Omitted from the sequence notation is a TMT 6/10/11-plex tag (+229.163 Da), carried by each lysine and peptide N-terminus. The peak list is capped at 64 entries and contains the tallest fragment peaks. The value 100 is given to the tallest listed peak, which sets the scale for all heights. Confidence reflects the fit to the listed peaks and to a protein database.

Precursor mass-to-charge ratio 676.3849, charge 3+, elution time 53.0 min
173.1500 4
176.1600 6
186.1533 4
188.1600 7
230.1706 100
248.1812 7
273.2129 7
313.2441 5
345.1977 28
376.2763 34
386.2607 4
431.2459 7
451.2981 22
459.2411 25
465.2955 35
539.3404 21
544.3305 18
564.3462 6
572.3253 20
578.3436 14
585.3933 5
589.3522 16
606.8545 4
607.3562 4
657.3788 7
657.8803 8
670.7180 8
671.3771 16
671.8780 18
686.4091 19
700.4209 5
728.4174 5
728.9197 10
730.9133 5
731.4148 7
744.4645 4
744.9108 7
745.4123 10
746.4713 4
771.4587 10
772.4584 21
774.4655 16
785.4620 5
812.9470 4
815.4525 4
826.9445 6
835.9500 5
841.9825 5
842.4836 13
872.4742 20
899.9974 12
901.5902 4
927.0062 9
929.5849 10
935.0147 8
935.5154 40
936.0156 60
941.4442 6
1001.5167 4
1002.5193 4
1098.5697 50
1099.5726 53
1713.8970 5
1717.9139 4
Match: DNLKPEGEFYK
Confidence: 99%
PTMs: only the fixed ones
Molecular formula: C85[13C]12H150N17[15N]3O26
Calculated monoisotopic mass: 2026.1344 Da
Mass error: -0.7 ppm
Share of listed intensity explained: 60%
Bond coverage: 10 of 10
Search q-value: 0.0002
From protein: SAXO downstream of blistered (Sdb, A1Z9M5)
Neutral mass: 2026.133 Da
Order taken from the database: none
Fragment ions: 376.2763 -> y1+, 539.3404 -> y2+, 686.4091 -> y3+, 815.4525 -> y4+, 872.4742 -> y5+, 1001.5167 -> y6+, 1098.5697 -> y7+, 728.4174 -> y8++, 841.9825 -> y10++, 345.1977 -> b1+, 459.2411 -> b2+, 572.3253 -> b3+, 929.5849 -> b4+, 465.2955 -> b4++, 578.3436 -> b6++, 606.8545 -> b7++, 671.3771 -> b8++, 744.9108 -> b9++, 431.2459 -> a2+, 544.3305 -> a3+, 901.5902 -> a4+, 670.7180 -> precursor-NH3+++, 585.3933 -> int NLK, 230.1706 -> tag ion, 607.3562 -> b7++ isotope, 671.8780 -> b8++ isotope, 745.4123 -> b9++ isotope, 1002.5193 -> y6+ isotope, 1099.5726 -> y7+ isotope

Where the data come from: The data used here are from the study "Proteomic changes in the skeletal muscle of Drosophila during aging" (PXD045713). organism=Drosophila melanogaster. The sample: run type: fraction series; strain: w1118; material: thorax (skeletal muscle), male; mixed conditions: age 1 week and 8 weeks; fraction: 15. The digesting enzyme was trypsin. Fragmentation: HCD; instrument: Orbitrap Fusion.